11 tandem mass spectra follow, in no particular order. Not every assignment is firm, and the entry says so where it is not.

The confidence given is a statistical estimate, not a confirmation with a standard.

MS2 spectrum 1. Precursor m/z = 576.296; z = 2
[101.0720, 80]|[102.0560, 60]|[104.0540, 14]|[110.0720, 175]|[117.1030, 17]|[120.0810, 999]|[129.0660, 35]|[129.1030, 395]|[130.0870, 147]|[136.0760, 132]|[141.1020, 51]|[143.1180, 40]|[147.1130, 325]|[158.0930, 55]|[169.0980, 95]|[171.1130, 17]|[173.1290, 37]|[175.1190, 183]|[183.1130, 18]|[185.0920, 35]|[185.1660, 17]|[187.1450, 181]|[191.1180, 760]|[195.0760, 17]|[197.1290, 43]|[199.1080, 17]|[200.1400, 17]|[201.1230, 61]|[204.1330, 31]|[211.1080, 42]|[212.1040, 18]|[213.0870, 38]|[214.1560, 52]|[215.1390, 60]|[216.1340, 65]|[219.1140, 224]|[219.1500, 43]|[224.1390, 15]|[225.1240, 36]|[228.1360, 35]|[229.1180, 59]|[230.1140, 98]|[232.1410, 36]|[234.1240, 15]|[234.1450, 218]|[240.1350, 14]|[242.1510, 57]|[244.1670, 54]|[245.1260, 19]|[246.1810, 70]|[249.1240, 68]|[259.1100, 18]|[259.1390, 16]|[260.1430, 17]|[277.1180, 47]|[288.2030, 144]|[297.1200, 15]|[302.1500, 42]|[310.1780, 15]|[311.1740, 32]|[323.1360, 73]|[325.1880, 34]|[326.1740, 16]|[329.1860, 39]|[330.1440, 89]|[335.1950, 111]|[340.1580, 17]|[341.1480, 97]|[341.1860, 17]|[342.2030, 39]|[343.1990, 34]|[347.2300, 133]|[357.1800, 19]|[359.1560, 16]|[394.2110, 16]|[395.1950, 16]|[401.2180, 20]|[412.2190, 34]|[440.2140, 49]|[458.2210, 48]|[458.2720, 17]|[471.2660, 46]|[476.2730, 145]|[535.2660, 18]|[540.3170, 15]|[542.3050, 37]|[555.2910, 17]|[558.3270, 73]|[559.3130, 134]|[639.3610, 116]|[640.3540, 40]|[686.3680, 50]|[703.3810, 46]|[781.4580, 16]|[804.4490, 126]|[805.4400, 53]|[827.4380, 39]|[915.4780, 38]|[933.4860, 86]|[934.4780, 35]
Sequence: AFETQVELSK 0.80; or another sequence or form 0.20
Fragment matches: imm. Q = 101.0720, imm. E = 102.0560, imm. F = 120.0810, y1-H2O = 129.1030, y1-NH3 = 130.0870, y1 = 147.1130, int. LS-CO = 173.1290, int. LS-H2O = 183.1130, a2 = 191.1180, int. QV-CO = 200.1400, int. LS = 201.1230, int. VE-H2O = 211.1080, int. TQ-H2O = 212.1040, y2-H2O = 216.1340, b2 = 219.1140, int. QV = 228.1360, int. VE = 229.1180, int. TQ = 230.1140, y2 = 234.1450, int. FE-CO = 249.1240, int. FE-H2O = 259.1100, int. FE = 277.1180, b3-H2O = 330.1440, int. ETQ-H2O = 341.1480, int. VEL = 342.2030, y6-H2O^2 = 343.1990, y3 = 347.2300, int. QVE = 357.1800, int. ETQ = 359.1560, y7-NH3^2 = 394.2110, y4 = 476.2730, y6-NH3 = 686.3680, y7 = 804.4490, y8-H2O = 915.4780, y8 = 933.4860

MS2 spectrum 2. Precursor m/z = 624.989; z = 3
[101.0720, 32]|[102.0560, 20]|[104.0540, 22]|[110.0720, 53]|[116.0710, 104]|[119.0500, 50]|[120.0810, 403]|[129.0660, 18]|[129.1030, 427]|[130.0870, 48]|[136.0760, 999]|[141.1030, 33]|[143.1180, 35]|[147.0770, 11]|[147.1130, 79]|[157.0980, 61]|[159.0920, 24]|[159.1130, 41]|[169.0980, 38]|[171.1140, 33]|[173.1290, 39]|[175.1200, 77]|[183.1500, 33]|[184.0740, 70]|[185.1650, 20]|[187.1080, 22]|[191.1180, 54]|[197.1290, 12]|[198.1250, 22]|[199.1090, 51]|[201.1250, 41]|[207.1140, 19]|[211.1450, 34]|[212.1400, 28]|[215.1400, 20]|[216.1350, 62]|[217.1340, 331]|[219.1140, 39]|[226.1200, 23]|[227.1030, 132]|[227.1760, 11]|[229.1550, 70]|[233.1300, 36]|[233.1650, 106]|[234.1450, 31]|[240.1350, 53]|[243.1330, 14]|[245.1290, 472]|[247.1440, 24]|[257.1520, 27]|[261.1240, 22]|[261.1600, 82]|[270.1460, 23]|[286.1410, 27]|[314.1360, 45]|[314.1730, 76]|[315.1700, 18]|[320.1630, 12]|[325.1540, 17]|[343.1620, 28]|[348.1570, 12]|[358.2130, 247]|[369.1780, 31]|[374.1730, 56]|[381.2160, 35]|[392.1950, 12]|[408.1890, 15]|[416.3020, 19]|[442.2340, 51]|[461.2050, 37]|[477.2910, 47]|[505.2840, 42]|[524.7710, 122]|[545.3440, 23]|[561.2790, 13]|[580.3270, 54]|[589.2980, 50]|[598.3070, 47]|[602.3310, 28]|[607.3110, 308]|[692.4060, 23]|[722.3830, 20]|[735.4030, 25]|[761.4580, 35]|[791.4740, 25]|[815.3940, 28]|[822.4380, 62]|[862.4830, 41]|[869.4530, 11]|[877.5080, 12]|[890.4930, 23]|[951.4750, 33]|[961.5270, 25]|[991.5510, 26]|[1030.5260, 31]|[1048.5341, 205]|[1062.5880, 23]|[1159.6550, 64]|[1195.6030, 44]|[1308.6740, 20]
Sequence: unknown

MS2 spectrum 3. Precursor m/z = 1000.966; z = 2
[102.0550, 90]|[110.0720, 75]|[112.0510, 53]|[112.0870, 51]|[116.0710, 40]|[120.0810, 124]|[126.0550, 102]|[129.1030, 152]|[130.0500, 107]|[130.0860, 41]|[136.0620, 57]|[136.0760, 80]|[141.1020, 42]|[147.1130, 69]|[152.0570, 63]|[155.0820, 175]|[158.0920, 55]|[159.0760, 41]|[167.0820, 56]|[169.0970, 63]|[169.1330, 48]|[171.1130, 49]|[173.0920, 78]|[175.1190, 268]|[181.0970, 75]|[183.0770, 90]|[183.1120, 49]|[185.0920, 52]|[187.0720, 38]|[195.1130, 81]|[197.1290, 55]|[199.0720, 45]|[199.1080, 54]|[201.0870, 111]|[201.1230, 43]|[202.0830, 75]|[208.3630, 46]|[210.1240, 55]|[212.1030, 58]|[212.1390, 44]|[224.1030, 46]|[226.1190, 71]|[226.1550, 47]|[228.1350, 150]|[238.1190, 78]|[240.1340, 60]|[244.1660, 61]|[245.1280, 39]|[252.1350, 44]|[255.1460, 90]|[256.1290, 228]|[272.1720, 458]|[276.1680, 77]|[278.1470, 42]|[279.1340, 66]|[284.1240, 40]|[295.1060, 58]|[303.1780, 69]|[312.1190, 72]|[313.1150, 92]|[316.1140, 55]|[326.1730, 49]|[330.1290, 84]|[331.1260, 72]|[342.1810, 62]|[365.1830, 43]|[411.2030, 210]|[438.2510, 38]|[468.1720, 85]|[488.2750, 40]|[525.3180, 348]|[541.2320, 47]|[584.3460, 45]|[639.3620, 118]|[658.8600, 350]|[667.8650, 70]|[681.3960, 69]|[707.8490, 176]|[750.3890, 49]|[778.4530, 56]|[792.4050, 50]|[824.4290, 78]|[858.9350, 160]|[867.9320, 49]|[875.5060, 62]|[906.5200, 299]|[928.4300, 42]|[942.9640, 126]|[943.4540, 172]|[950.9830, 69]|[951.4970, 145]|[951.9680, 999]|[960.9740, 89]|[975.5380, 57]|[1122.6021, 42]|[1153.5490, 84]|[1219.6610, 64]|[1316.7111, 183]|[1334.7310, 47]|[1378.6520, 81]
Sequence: unassigned

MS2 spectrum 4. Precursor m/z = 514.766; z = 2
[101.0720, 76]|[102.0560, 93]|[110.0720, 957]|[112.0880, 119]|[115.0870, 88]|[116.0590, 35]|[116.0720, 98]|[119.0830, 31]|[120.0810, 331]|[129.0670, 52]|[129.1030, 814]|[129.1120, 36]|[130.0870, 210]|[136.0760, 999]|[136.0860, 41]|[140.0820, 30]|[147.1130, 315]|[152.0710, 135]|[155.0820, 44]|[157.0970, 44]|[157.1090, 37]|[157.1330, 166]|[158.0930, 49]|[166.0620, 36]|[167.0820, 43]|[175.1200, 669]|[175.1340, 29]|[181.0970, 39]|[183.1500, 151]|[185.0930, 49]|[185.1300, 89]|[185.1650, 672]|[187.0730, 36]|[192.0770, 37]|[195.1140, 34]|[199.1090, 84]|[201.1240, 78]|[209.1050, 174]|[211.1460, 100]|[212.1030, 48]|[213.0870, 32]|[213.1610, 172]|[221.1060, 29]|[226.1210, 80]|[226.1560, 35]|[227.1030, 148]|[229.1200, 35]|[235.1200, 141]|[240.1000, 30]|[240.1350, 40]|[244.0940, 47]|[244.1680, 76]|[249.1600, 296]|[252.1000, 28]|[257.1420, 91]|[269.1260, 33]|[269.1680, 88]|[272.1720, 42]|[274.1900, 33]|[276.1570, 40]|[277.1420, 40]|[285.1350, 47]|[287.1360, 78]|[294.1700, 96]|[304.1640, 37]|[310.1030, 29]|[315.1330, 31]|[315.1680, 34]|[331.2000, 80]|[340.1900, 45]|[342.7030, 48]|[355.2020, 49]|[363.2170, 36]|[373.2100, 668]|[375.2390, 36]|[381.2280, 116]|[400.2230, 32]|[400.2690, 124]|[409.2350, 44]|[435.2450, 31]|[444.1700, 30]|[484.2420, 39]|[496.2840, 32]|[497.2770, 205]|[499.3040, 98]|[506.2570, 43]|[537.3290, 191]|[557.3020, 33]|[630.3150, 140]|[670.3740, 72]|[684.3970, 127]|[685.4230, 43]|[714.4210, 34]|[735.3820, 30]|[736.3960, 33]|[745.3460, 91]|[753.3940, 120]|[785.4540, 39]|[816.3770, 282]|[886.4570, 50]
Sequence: VIADGAEPEK 0.90
Fragment matches: imm. E = 102.0560, y1-H2O = 129.1030, y1-NH3 = 130.0870, y1 = 147.1130, a2 = 185.1650, b2 = 213.1610, int. ADG = 244.0940, y2 = 276.1570, int. ADGA = 315.1330, y3-H2O = 355.2020, y3 = 373.2100, y4-H2O = 484.2420, precursor-NH3^2 = 506.2570, y6 = 630.3150, y7 = 745.3460, y8 = 816.3770

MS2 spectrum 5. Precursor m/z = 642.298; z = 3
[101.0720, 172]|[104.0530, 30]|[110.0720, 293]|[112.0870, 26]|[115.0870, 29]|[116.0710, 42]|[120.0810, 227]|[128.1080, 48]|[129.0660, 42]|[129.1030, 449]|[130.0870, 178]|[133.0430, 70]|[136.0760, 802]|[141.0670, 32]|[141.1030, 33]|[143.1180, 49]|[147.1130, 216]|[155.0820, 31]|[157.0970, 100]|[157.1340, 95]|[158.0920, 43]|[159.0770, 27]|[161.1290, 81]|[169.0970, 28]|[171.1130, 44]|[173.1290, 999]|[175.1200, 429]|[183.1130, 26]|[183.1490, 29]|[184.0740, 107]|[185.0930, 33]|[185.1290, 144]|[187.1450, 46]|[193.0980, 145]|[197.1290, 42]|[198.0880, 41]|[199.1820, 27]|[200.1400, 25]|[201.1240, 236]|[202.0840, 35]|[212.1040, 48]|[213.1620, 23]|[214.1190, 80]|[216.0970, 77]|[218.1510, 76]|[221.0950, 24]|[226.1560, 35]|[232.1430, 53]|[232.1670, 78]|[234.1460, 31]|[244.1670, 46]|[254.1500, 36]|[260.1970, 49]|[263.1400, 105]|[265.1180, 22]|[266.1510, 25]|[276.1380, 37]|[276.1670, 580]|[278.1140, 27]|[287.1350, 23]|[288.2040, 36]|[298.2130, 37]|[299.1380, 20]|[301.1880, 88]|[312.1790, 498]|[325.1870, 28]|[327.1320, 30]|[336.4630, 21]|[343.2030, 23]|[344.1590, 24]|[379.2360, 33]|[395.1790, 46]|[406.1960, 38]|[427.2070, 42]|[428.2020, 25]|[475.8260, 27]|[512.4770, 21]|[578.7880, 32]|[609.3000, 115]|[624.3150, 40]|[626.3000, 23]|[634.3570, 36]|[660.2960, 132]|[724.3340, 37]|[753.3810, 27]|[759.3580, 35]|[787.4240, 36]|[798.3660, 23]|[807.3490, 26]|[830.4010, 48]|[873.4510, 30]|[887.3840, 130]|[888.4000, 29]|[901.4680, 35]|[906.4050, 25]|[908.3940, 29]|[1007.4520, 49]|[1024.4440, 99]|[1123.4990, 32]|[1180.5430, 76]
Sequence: unidentified

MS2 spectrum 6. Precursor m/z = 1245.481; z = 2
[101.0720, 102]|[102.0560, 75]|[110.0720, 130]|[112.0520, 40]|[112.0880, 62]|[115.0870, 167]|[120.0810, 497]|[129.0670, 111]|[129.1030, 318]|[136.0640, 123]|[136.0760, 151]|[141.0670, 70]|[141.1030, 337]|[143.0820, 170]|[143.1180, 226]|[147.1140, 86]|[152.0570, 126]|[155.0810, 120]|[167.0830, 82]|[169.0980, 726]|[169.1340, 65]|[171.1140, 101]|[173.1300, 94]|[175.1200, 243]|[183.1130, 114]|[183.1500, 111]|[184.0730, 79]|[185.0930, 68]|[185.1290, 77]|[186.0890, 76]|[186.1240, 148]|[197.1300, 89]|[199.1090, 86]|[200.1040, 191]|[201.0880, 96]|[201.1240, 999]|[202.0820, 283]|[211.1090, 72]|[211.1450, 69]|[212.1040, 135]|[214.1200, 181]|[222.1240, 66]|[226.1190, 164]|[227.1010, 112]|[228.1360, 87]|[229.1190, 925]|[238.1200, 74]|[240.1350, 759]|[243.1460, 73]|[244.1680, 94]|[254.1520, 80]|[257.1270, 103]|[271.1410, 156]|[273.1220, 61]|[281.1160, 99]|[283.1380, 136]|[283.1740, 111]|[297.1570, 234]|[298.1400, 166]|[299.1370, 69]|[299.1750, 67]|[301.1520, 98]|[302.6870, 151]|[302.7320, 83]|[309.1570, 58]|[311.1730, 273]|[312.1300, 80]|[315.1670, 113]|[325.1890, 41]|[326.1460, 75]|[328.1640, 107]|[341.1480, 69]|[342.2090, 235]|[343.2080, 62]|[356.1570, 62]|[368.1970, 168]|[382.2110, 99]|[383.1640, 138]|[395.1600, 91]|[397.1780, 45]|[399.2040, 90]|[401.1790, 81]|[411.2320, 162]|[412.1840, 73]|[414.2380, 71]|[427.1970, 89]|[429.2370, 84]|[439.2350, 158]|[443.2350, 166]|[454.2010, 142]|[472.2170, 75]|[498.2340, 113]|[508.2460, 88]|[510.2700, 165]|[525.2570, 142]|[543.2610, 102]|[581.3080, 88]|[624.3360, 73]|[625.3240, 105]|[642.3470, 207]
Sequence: no reliable match

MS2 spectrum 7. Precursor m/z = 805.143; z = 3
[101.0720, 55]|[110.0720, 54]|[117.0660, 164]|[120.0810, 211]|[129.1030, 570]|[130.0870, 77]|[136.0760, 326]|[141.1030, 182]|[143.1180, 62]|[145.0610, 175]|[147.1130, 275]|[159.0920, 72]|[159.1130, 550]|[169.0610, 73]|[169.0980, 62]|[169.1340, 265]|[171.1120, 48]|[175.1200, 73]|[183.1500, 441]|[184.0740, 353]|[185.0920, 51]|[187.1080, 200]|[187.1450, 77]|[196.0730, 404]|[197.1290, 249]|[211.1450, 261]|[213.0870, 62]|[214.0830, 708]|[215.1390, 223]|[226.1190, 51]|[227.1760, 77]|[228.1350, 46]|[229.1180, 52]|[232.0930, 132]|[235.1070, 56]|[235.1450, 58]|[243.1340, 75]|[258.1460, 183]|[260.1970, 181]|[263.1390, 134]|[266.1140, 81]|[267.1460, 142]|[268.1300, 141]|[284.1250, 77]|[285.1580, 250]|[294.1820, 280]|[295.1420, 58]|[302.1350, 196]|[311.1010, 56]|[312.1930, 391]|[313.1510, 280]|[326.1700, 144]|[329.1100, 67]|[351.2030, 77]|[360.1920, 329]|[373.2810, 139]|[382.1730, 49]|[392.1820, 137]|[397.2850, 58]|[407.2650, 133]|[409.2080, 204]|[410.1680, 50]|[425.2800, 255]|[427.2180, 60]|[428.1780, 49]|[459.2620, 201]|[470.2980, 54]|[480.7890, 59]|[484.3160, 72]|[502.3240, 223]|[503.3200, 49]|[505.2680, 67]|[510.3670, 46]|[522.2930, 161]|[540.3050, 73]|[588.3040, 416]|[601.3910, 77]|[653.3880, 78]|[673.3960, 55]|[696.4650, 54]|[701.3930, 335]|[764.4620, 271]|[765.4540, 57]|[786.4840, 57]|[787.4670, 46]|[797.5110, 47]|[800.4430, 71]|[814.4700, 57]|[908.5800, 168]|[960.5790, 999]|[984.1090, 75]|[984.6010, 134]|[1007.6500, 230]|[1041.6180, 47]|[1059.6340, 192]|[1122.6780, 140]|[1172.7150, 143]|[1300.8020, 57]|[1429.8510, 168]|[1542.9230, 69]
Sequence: none found

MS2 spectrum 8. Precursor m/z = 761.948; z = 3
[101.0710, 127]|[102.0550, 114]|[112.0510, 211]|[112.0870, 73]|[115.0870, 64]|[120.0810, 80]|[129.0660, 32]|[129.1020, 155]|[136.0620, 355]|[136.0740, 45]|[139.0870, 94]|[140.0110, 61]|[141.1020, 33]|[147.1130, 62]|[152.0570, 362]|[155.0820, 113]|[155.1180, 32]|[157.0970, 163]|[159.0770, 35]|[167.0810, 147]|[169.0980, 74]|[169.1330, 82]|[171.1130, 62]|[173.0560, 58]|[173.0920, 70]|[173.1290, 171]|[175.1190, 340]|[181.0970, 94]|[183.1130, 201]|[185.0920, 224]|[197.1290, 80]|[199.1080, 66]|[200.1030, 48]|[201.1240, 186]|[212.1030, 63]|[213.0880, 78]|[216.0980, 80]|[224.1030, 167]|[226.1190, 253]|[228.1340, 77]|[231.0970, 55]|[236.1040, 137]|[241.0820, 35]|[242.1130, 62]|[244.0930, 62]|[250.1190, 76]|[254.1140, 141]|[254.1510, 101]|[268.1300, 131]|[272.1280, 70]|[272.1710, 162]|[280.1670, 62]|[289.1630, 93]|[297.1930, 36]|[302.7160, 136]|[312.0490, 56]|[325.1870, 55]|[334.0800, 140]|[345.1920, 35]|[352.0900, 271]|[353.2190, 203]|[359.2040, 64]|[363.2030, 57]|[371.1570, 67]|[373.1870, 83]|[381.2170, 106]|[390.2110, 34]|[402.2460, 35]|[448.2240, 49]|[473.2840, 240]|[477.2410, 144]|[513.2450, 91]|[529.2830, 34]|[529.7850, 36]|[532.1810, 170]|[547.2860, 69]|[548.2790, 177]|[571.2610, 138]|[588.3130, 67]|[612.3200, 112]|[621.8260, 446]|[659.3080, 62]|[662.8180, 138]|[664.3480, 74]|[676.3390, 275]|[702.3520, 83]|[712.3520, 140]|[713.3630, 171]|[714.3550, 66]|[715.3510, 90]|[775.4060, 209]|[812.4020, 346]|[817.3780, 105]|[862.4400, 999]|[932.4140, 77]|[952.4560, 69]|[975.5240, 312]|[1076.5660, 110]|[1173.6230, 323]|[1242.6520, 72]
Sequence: unassigned

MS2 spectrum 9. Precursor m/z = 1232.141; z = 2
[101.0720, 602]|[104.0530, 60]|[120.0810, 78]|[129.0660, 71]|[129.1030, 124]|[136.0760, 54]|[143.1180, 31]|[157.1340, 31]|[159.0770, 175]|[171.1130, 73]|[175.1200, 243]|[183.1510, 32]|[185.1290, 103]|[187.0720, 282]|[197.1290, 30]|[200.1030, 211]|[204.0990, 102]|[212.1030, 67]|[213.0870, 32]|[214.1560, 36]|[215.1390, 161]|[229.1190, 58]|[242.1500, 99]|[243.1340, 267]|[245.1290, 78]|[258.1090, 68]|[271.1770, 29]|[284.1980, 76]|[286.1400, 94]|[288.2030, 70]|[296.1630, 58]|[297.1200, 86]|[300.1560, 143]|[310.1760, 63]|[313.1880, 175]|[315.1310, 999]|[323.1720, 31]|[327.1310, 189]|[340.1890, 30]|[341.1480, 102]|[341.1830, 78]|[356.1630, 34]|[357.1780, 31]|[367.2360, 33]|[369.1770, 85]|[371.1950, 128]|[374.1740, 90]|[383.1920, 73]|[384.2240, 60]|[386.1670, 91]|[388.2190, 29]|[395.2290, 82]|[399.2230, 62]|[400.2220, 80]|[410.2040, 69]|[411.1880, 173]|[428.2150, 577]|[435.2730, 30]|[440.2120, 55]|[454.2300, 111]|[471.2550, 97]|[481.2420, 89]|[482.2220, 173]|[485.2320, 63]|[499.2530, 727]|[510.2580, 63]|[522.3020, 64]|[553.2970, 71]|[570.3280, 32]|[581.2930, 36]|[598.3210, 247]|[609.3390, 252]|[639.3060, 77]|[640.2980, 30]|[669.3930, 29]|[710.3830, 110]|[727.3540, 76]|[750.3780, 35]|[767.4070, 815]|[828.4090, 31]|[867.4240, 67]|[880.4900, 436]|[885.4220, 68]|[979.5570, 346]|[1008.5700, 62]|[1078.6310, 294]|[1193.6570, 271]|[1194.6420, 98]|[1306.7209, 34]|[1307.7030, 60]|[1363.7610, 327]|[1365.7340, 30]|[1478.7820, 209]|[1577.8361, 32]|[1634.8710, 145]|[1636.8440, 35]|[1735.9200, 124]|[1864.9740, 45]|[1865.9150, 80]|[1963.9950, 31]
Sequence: DAQLAVETGVDGLDVVIGTSSFLR via the M+1 peak 0.90
Fragment matches: imm. Q = 101.0720, imm. F = 120.0810, int. AV-CO = 143.1180, int. LA-CO = 157.1340, a2 = 159.0770, int. AV = 171.1130, y1 = 175.1200, int. LA = 185.1290, b2 = 187.0720, int. AQ = 200.1030, int. QL-CO = 214.1560, int. VE = 229.1190, int. QL = 242.1500, y2-NH3 = 271.1770, int. LAV = 284.1980, int. DGL = 286.1400, y2 = 288.2030, b3-H2O = 297.1200, int. AVE = 300.1560, int. AQL = 313.1880, b3 = 315.1310, int. AQLA = 384.2240, a4 = 400.2220, b4-H2O = 410.2040, b4-NH3 = 411.1880, b4 = 428.2150, y3 = 435.2730, a5 = 471.2550, b5-H2O = 481.2420, b5-NH3 = 482.2220, b5 = 499.2530, y4 = 522.3020, a6 = 570.3280, b6-NH3 = 581.2930, b6 = 598.3210, y5 = 609.3390, y6 = 710.3830, b7 = 727.3540, y7-NH3 = 750.3780, y7 = 767.4070, b8 = 828.4090, b9-H2O = 867.4240, y8 = 880.4900, b9 = 885.4220, y9 = 979.5570, y10 = 1078.6310, y11 = 1193.6570, y12 = 1306.7209, y13 = 1363.7610, y14 = 1478.7820, y15 = 1577.8361, y16 = 1634.8710, y17 = 1735.9200, y18 = 1864.9740

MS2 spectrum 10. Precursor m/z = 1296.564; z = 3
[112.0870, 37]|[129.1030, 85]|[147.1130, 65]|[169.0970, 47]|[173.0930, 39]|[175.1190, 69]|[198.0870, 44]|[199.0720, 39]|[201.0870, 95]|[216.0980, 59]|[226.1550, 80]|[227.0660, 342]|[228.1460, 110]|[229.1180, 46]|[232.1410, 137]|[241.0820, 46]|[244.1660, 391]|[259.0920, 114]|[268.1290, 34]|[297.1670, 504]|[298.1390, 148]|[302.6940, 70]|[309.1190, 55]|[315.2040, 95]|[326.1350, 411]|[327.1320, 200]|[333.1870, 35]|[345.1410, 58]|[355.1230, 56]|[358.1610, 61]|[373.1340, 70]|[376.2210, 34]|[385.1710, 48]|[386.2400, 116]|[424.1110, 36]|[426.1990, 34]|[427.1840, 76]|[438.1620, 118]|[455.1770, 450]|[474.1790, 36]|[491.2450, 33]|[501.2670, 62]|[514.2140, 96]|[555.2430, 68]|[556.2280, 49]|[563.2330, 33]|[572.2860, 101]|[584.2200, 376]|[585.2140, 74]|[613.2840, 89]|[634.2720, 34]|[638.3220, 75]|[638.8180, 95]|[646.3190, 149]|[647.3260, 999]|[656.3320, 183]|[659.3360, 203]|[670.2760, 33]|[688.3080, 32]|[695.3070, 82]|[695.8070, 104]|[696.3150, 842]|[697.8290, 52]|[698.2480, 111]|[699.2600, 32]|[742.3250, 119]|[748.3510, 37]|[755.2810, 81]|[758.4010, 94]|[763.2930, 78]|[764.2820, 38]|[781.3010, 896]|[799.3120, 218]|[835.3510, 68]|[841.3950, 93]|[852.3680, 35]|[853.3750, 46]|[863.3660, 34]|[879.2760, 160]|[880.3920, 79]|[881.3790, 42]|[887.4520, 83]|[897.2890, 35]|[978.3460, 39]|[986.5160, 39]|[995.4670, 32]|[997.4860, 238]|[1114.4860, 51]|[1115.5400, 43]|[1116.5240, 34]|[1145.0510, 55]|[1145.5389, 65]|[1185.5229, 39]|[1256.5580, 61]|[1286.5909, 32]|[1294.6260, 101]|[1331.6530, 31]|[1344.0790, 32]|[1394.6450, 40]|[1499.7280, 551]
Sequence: unknown

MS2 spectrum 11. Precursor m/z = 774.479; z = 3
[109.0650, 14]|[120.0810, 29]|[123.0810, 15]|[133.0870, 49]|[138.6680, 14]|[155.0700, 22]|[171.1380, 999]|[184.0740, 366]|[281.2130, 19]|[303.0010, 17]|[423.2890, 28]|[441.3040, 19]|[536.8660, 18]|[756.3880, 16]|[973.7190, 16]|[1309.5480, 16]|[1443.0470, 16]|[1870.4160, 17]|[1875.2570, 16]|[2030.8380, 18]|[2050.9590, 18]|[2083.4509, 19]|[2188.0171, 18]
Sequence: none found

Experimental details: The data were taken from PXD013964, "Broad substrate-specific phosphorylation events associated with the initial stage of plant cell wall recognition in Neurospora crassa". The material is from Neurospora crassa. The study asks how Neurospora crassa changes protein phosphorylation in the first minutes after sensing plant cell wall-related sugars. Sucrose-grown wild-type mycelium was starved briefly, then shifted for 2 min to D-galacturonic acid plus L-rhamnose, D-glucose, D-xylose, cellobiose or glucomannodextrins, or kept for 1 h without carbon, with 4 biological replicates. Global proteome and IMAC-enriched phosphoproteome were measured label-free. Proteolysis: trypsin. Mass spectrometer used: Q Exactive.